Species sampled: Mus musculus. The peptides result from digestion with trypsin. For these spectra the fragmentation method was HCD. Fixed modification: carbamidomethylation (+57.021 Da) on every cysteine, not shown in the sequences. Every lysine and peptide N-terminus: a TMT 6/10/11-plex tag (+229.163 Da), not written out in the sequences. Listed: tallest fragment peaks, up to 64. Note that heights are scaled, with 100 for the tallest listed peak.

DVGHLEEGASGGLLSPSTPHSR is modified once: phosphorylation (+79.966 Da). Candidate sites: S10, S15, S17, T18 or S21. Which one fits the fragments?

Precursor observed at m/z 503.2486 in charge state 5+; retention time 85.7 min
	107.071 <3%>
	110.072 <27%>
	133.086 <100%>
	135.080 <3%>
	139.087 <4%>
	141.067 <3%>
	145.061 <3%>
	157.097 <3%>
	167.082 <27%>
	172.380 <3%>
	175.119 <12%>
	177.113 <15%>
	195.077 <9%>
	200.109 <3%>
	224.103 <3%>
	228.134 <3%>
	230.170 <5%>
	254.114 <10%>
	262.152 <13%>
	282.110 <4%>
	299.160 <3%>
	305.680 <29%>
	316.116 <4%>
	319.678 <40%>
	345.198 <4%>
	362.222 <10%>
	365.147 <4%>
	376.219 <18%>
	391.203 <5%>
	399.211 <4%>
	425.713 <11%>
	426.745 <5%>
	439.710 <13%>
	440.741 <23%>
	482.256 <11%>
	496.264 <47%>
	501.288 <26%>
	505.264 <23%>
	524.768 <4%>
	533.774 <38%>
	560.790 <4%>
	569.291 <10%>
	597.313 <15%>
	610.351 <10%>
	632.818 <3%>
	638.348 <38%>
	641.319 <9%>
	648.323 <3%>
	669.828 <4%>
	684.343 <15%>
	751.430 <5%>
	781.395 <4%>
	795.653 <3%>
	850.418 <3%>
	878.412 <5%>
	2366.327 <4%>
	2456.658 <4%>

The peptide is DVGHLEEGASGGLLS(+79.97)PSTPHSR, with the modification on S15. Localization to S15 is in line with y7^2+ at 391.203, y6 at 684.343 and y7 at 781.395; localization to S17 is not. The fragment evidence, y7^2+ at 391.203, y5 at 597.313 and y6 at 684.343, agrees with S15 but not with T18. For b11^2+ at 641.319 and b12^2+ at 669.828, S15 gives a match and placement on S10 gives none.

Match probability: 0.99
Ions assigned:
* 110.072 = imm H
* 145.061 = internal-SG
* 157.097 = internal-VG
* 175.119 = y1
* 200.109 = y3^2+
* 228.134 = internal-GGL
* 230.170 = intact tag
* 262.152 = y2
* 299.160 = y5^2+
* 316.116 = internal-EEG
* 319.678 = b4^2+
* 345.198 = b1
* 376.219 = b5^2+
* 391.203 = y7^2+
* 399.211 = y3
* 425.713 = y8-H3PO4^2+
* 440.741 = b6^2+
* 482.256 = y9-H3PO4^2+
* 496.264 = y4
* 501.288 = b3
* 505.264 = b7^2+
* 524.768 = b8-H2O^2+
* 533.774 = b8^2+
* 569.291 = b9^2+
* 597.313 = y5
* 610.351 = a4
* 638.348 = b4
* 641.319 = b11^2+
* 669.828 = b12^2+
* 684.343 = y6
* 751.430 = b5
* 781.395 = y7
* 850.418 = y8-H3PO4